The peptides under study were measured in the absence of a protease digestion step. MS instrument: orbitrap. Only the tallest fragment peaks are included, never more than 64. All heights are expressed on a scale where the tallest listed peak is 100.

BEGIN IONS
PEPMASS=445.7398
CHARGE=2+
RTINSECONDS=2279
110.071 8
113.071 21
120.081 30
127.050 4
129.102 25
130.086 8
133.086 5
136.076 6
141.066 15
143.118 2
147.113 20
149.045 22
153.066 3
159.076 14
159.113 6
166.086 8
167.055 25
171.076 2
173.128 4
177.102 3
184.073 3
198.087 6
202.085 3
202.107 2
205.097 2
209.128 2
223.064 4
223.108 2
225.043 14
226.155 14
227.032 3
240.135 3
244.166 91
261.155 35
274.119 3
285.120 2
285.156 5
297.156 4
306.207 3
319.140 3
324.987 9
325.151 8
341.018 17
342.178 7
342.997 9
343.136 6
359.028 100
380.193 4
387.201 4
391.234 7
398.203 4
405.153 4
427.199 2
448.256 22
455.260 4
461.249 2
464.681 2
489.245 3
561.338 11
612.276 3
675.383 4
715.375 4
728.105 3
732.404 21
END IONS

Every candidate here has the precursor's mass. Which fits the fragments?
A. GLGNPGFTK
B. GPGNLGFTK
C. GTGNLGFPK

The answer is C. The b and y ions that match come to 2 for A, 1 for B and 8 for C.

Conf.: 99%
Assigned peaks: immonium F (120.081), y1-H2O (129.102), y1-NH3 (130.086), b2-H2O (141.066), y1 (147.113), b2 (159.076), b3-H2O (198.087), y2-H2O (226.155), y2 (244.166), int(GNL) (285.156), int(GNLG) (342.178), y3 (391.234), y4 (448.256), y5 (561.338), y6 (675.383), y7-NH3 (715.375), y7 (732.404)